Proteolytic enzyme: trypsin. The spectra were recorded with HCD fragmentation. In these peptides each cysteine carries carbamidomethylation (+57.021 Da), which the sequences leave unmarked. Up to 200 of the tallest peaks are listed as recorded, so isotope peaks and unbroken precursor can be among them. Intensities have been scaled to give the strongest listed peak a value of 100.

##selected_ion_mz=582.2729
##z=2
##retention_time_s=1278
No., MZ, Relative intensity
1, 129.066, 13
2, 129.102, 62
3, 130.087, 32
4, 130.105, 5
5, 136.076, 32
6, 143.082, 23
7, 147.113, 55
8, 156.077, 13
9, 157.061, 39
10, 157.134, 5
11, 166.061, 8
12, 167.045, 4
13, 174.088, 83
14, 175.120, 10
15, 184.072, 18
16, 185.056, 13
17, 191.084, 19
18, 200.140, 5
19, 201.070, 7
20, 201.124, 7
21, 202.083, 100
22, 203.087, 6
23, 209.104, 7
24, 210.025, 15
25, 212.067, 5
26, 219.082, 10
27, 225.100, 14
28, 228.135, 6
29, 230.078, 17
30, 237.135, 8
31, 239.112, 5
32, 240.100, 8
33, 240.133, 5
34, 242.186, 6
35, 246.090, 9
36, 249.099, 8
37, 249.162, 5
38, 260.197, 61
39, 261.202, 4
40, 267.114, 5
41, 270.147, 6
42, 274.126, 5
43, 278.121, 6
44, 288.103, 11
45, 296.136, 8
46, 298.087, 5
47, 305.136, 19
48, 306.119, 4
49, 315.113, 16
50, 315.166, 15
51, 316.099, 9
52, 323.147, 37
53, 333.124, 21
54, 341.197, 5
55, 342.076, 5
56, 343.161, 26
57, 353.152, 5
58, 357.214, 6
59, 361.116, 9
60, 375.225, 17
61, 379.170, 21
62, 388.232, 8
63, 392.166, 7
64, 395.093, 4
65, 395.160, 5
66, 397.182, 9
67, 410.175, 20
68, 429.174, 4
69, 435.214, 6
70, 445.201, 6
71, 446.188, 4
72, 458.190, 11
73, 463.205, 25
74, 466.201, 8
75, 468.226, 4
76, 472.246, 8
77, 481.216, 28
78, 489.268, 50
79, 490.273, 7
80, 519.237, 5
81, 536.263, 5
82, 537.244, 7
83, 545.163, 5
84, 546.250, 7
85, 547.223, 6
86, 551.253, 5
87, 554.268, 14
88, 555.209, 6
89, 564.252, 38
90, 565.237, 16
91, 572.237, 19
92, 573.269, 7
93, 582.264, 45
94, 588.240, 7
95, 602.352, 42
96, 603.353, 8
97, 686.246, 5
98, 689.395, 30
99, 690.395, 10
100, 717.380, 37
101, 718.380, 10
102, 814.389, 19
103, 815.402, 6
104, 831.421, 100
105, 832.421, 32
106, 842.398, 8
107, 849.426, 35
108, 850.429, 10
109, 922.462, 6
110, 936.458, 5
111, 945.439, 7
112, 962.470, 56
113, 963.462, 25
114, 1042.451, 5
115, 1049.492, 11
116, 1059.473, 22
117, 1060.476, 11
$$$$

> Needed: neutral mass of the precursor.
1162.531 Da. Working: subtract the proton mass 1.00728 from the m/z, then multiply by 2.

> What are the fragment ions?
147.113 y1; 260.197 y2; 375.225 y3; 489.268 y4; 602.352 y5; 717.380 y6; 831.421 y7; 962.470 y8; 1049.492 y9; 202.083 b2; 333.124 b3; 129.102 y1-H2O; 130.087 y1-NH3; 242.186 y2-H2O; 357.214 y3-H2O; 472.246 y4-NH3; 814.389 y7-NH3; 945.439 y8-NH3; 184.072 b2-H2O; 185.056 b2-NH3; 315.113 b3-H2O; 316.099 b3-NH3; 545.163 b5-NH3; 174.088 a2; 573.269 prec-H2O^2+; 191.084 int. SM-CO; 200.140 int. IN-CO; 201.070 int. SM-H2O; 219.082 int. SM; 228.135 int. IN; 230.078 int. ND; 246.090 int. MN; 343.161 int. NDI; 361.116 int. MND; 458.190 int. DIND; 130.105 y1-H2O iso1; 203.087 b2 iso1; 261.202 y2 iso1; 490.273 y4 iso1; 603.353 y5 iso1; 718.380 y6 iso1; 832.421 y7 iso1

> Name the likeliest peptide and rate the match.
NSMNDINDLK
Probability correct: 99%
Close rivals: n/a

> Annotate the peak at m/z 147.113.
That's y1 at m/z 147.113, in other words the last residue (K), charge 1+.

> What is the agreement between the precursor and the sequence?
We calculate m/z 582.2717, so the error is +2.1 ppm.